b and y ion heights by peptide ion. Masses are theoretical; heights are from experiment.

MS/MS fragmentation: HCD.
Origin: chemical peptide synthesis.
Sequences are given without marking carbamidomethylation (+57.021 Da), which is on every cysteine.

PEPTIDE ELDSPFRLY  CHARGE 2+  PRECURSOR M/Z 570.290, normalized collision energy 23
182.081	519	y1
243.134	140	b2
295.165	190	y2
348.197	300	y5 2+
358.161	70	b3
391.713	100	y6 2+
445.193	90	b4
451.266	130	y3
598.335	90	y4
695.388	999	y5
782.420	320	y6
897.446	649	y7
958.499	110	b8

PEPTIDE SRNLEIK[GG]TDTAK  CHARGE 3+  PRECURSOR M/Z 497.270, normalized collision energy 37
147.113	210	y1
218.150	140	y2
244.140	60	b2
300.659	20	b5 2+
319.198	250	y3
358.183	300	b3
389.209	10	y6 2+
434.225	160	y4
445.751	20	y7 2+
471.267	400	b4
478.270	20	b7 2+
535.272	599	y5
600.310	999	b5
713.394	240	b6
777.410	160	y6
890.494	50	y7

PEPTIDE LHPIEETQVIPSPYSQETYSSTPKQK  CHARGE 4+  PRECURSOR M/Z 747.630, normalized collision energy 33
147.113	250	y1
201.127	62	y5 3+
251.150	406	b2
275.171	219	y2
410.714	125	b7 2+
461.287	62	b4
474.743	250	b8 2+
500.319	749	y4
520.275	62	y9 2+
548.602	62	y14 3+
590.330	187	b5
601.367	94	y5
688.399	125	y6
692.341	187	y12 2+
719.372	375	b6
721.388	62	b13 2+
775.431	406	y7
820.420	187	b7
822.399	999	y14 2+
865.915	187	y15 2+
910.465	125	b16 2+
914.442	968	y16 2+
938.494	281	y8
948.479	780	b8
970.984	62	y17 2+
1039.542	281	y9
1047.547	624	b9
1168.584	219	y10
1296.643	125	y11
1383.675	250	y12
1643.791	94	y14

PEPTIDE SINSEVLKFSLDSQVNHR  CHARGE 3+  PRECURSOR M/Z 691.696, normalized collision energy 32
175.119	470	y1
201.123	999	b2
312.178	190	y2
370.694	80	y6 2+
426.221	400	y3
428.207	80	y7 2+
484.749	80	y8 2+
525.289	360	y4
528.265	150	y9 2+
601.799	240	y10 2+
653.348	210	y5
665.847	100	y11 2+
722.389	200	y12 2+
740.380	709	y6
824.433	70	b15 2+
855.407	679	y7
936.982	490	y16 2+
968.491	350	y8
1055.523	859	y9
1202.591	979	y10

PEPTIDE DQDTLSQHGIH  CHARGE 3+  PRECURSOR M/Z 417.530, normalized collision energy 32
156.077	999	y1
232.124	70	y4 2+
244.093	110	b2
269.161	70	y2
296.154	20	y5 2+
326.182	210	y3
339.670	400	y6 2+
359.120	20	b3
396.212	170	y7 2+
446.735	90	y8 2+
463.241	260	y4
504.249	70	y9 2+
591.300	20	y5
678.332	310	y6
791.416	80	y7

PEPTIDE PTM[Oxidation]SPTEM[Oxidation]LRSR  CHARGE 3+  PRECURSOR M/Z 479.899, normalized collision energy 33
175.119	166	y1
199.108	472	b2
262.151	83	y2
339.689	83	y5 2+
346.143	83	b3
404.211	55	y6 2+
433.175	83	b4
454.735	83	y7 2+
503.261	888	y8 2+
546.777	999	y9 2+
620.295	721	y10 2+
670.818	888	y11 2+

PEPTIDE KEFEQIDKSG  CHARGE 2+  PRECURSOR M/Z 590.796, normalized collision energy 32
163.071	416	y2
258.145	194	b2
291.166	472	y3
406.193	444	y4
519.277	250	y5
534.256	194	b4
553.280	333	b9 2+
647.336	250	y6
662.314	305	b5
775.398	444	b6
776.378	277	y7
890.425	999	b7
923.447	582	y8
1018.520	222	b8
1052.490	361	y9

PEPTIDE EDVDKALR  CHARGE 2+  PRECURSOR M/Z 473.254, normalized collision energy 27
175.119	250	y1
244.171	130	y4 2+
245.077	490	b2
288.203	200	y2
301.685	180	y5 2+
344.145	50	b3
351.219	859	y6 2+
359.240	619	y3
408.732	559	y7 2+
459.172	60	b4
487.335	649	y4
602.362	999	y5
658.304	30	b6
701.430	410	y6
771.388	40	b7
816.457	100	y7

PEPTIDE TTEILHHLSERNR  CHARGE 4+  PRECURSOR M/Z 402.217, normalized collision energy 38
175.119	170	y1
203.103	360	b2
223.135	40	y3 2+
289.162	120	y2
304.498	130	y7 3+
331.172	100	y5 2+
350.185	330	y8 3+
387.714	330	y6 2+
387.879	20	y9 3+
445.263	60	y3
456.244	999	y7 2+
524.773	569	y8 2+
581.315	340	y9 2+
637.857	120	y10 2+
661.338	130	y5
702.379	30	y11 2+
774.422	120	y6
911.481	70	y7

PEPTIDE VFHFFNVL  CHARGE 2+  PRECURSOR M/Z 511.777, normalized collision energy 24
132.102	460	y1
231.170	110	y2
384.203	50	b3
396.695	240	b6 2+
446.229	170	b7 2+
531.271	60	b4
678.340	70	b5
792.383	999	b6
891.451	789	b7

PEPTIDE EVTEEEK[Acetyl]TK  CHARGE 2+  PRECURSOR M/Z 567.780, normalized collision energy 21
147.113	90	y1
229.118	390	b2
248.160	150	y2
330.166	70	b3
403.201	50	y6 2+
418.266	190	y3
453.724	959	y7 2+
459.209	40	b4
503.259	40	y8 2+
547.309	340	y4
588.251	20	b5
676.351	629	y5
805.394	370	y6
906.441	999	y7
988.447	20	b8